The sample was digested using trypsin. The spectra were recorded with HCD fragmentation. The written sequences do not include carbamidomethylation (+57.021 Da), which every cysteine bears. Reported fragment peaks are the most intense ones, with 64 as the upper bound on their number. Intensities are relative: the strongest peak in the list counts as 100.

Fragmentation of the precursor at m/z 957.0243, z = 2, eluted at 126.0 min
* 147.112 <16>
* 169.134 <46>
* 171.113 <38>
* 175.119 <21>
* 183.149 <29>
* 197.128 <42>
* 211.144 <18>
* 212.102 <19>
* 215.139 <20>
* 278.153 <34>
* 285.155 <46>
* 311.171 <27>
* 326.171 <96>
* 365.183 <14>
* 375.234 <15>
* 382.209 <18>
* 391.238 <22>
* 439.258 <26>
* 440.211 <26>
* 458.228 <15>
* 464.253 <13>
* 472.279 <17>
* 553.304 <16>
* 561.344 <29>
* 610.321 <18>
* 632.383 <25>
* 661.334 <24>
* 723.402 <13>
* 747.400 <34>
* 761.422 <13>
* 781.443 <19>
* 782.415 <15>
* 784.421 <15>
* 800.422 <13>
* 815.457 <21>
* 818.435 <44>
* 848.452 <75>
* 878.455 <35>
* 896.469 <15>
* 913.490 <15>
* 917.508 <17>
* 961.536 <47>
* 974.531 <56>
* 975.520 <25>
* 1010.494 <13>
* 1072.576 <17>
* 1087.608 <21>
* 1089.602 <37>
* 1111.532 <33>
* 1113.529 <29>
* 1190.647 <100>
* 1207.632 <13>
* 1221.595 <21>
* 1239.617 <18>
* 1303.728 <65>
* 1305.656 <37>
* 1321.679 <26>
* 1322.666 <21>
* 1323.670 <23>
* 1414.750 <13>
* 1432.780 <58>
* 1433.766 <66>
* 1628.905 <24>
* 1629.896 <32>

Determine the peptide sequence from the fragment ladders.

The precursor appears at m/z 957.0243 with charge 2+; its neutral mass is 1912.034 Da.

y ions in order from the C-terminus, measured from water plus a proton (19.018):
y1 147.112: +128.094 = K
y2 278.153: +131.041 = M
y3 391.238: +113.085 = L/I
y5 561.344: +170.106 = possibly A + V, or G + L/I (order not shown)
y6 632.383: +71.039 = A
y7 761.422: +129.039 = E
y8 848.452: +87.030 = S
y9 961.536: +113.084 = L/I
y10 1089.602: +128.066 = Q
y11 1190.647: +101.045 = T
y12 1303.728: +113.081 = L/I
y13 1432.780: +129.052 = E
y15 1628.905: +196.125 = possibly P + V (order not shown)
Taking the last y ion from MH+ leaves 284.14 = possibly F + H (order not shown)

From the N-terminus, the b series, with one proton (1.007) as its origin:
b2 171.113: +170.106 = possibly A + V, or G + L/I (order not shown)
b3 285.155: +114.042 = N
b4 382.209: +97.054 = P
b6 610.321: +228.112 = possibly D + L/I, or E + V, or M + P (order not shown)
b7 723.402: +113.081 = L/I

The complement of y 1432.780 lies 99.06 from b 382.209: V

Sequence with mass gaps: {170.106}NPVELTQLSEA{170.106}LMK. L stands for leucine or isoleucine, which have the same mass.

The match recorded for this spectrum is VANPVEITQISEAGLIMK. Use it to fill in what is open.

The gap of 170.106 is VA, calculated 170.106.
The gap of 170.106 is GL, calculated 170.106.
Whole peptide: calculated 1912.034 Da, measured 1912.034.

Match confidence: firm
Explained peaks:
- y1, 147.112
- y2, 278.153
- y3, 391.238
- y5, 561.344
- y6, 632.383
- y7, 761.422
- y8, 848.452
- y9, 961.536
- y10, 1089.602
- y11, 1190.647
- y12, 1303.728
- y13, 1432.780
- y15, 1628.905
- b2, 171.113
- b3, 285.155
- b4, 382.209
- b6, 610.321
- b7, 723.402
- y10-NH3, 1072.576
- y13-H2O, 1414.750
- b4-NH3, 365.183
- b5-NH3, 464.253
- int(NPV), 311.171
- int(PVE), 326.171
- int(PVEI), 439.258
- int(NPVE), 440.211
- int(QISE), 458.228
- y15 M+1, 1629.896